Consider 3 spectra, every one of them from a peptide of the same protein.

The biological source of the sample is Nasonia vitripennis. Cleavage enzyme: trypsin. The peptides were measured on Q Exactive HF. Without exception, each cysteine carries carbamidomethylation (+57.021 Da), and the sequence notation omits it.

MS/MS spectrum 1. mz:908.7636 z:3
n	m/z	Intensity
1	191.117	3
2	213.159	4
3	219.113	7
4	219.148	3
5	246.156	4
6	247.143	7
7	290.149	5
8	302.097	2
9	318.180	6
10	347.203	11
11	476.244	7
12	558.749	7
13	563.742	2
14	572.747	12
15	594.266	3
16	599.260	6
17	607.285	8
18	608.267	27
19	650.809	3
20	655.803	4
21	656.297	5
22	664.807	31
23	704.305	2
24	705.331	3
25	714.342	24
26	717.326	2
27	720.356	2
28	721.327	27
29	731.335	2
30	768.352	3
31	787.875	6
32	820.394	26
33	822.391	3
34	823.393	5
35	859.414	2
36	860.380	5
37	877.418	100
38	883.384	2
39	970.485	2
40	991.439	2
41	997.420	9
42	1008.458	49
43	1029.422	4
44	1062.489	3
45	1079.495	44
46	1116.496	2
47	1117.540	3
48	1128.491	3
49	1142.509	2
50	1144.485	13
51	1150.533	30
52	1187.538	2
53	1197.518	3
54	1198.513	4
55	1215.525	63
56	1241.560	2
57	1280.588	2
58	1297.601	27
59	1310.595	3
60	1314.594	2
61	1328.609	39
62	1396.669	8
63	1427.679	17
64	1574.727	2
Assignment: SVLDSHEDNFAIVFAAMGVNMETAR
Confidence in the match: near certain, 99%
Interpreted peaks: 191.117 internal-FA-CO; 213.159 internal-VL; 219.113 internal-FA; 219.148 internal-VF-CO; 246.156 y2; 247.143 internal-VF; 290.149 internal-FAA; 318.180 internal-VFA; 347.203 y3; 476.244 y4; 563.742 b10-H2O^2+; 572.747 b10^2+; 599.260 b11-H2O^2+; 607.285 y5; 608.267 b11^2+; 655.803 b12-H2O^2+; 656.297 b12-NH3^2+; 664.807 b12^2+; 704.305 y6-NH3; 705.331 b13-H2O^2+; 714.342 b13^2+; 721.327 y6; 768.352 b7; 787.875 b14^2+; 820.394 y7; 823.393 b15^2+; 859.414 y8-H2O; 877.418 y8; 883.384 b8; 991.439 y9-NH3; 997.420 b9; 1008.458 y9; 1079.495 y10; 1116.496 b21-NH3^2+; 1144.485 b10; 1150.533 y11; 1187.538 a11; 1197.518 b11-H2O; 1198.513 b11-H2O isotope; 1215.525 b11; 1297.601 y12; 1310.595 b12-H2O; 1328.609 b12; 1396.669 y13; 1427.679 b13

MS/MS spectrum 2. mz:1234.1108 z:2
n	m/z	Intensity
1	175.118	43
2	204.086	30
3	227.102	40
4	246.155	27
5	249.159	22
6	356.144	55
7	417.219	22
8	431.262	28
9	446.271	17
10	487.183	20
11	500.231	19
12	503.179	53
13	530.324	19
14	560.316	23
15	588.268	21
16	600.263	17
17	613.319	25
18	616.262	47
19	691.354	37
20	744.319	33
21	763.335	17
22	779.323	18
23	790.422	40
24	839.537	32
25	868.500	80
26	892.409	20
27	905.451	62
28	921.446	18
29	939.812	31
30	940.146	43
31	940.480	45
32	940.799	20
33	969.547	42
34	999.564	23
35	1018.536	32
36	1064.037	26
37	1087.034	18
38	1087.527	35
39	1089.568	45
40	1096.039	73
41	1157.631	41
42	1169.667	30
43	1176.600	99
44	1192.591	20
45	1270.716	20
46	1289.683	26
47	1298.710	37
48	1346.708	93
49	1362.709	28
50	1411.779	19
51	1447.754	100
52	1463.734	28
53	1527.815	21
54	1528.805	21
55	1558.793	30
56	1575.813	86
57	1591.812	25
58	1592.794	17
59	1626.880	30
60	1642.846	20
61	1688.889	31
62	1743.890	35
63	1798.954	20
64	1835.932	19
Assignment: IYPEEM(ox)IQTGLSAIDVMNSIAR
Confidence in the match: near certain, 99%
Interpreted peaks: 175.118 y1; 227.102 internal-PE; 246.155 y2; 249.159 a2; 356.144 internal-PEE; 446.271 y4; 503.179 internal-PEEM(ox); 560.316 y5; 616.262 internal-PEEM(ox)I; 691.354 y6; 744.319 internal-PEEM(ox)IQ; 779.323 b6; 790.422 y7; 892.409 b7; 905.451 y8; 1018.536 y9; 1064.037 y20-CH4SO^2+; 1087.034 y20-H2O^2+; 1087.527 y20-NH3^2+; 1089.568 y10; 1096.039 y20^2+; 1176.600 y11; 1289.683 y12; 1346.708 y13; 1447.754 y14; 1558.793 y15-NH3; 1575.813 y15; 1688.889 y16; 1835.932 y17
Another precursor seems to contribute: LAEALTATASQLESLTPQLINAGR, 2+, precursor 1234.67. Ions: 417.219 y4; 868.500 y8; 969.547 y9; 1169.667 y11; 1298.710 y12; 1411.779 y13; 1626.880 y15; 1798.954 y17

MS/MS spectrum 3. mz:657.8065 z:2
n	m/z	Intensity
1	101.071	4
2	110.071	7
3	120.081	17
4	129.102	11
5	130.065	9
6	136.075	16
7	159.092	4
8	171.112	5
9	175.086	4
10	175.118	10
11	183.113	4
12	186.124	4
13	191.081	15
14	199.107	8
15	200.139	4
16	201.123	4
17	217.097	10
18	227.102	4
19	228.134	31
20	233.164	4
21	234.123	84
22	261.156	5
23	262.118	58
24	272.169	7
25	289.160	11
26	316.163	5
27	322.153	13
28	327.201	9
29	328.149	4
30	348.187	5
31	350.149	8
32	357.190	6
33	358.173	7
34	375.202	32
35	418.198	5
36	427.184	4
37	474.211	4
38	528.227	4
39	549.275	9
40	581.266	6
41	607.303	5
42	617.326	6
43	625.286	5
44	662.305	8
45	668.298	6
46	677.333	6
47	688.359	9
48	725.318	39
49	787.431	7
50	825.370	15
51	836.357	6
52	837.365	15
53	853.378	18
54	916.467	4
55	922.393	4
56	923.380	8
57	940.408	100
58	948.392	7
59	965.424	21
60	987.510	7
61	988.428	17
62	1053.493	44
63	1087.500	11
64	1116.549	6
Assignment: NFISQGSYENR
Confidence in the match: near certain, 99%
Interpreted peaks: 101.071 immonium Q; 120.081 immonium F; 136.075 immonium Y; 175.118 y1; 183.113 internal-IS-H2O; 201.123 internal-IS; 234.123 a2; 262.118 b2; 289.160 y2; 357.190 b3-H2O; 358.173 b3-NH3; 375.202 b3; 418.198 y3; 581.266 y4; 668.298 y5; 725.318 y6; 836.357 y7-NH3; 853.378 y7; 922.393 y8-H2O; 923.380 y8-NH3; 940.408 y8; 1053.493 y9
Another precursor seems to contribute: INVYYNEASGGK, 2+, precursor 657.82. Ions: 228.134 b2; 261.156 y3; 327.201 b3; 348.187 y4; 662.305 y7; 825.370 y8; 988.428 y9; 1087.500 y10

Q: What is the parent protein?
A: Vacuolar proton pump subunit B (A0A7M7QG82).

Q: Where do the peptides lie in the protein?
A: IYPEEMIQTGLSAIDVMNSIAR (148-169), SVLDSHEDNFAIVFAAMGVNMETAR (203-227), NFISQGSYENR (446-456).

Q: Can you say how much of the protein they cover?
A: 12% of the sequence (58 out of 495 residues).